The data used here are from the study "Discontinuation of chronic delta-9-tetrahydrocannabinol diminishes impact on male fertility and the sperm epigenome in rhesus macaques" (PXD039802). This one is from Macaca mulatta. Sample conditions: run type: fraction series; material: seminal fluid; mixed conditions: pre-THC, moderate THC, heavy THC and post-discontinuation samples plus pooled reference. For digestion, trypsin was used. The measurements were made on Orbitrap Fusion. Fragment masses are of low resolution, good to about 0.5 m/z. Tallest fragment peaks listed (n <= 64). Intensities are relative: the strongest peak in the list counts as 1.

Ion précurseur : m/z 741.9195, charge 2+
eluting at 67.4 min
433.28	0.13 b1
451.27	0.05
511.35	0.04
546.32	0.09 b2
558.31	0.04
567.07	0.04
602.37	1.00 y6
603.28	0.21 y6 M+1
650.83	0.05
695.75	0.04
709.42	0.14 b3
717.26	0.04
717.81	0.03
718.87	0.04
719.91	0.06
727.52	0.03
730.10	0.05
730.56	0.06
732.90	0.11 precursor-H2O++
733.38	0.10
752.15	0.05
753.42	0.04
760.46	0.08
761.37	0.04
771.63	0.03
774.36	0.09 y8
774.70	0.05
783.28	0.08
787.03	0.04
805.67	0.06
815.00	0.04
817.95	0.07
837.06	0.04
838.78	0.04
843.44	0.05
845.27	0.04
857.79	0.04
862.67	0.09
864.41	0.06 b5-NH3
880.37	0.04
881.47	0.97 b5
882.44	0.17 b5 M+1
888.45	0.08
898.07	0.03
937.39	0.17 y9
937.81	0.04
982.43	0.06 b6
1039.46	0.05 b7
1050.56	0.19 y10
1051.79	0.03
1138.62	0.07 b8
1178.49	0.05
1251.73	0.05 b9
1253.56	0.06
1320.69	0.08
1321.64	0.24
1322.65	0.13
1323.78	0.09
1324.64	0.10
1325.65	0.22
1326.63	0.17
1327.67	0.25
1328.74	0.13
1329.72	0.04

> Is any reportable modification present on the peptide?
Yes, report a TMTpro tag on the N-terminus.

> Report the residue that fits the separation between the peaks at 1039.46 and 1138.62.
Observed difference: 99.16. Matching residue: valine (V). Residue mass: 99.07.

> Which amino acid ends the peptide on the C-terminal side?
Arginine (R)

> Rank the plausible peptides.
(+304.21)-QLYGDTGVLGR [very high, 99%]

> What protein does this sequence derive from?
Complement component C8 gamma chain (C8G, F7GRA6), residues 101 to 111 (other genes whose proteins hold it: 1).

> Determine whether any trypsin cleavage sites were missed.
Missed cleavages: none.

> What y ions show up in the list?
y6, y8, y9 and y10.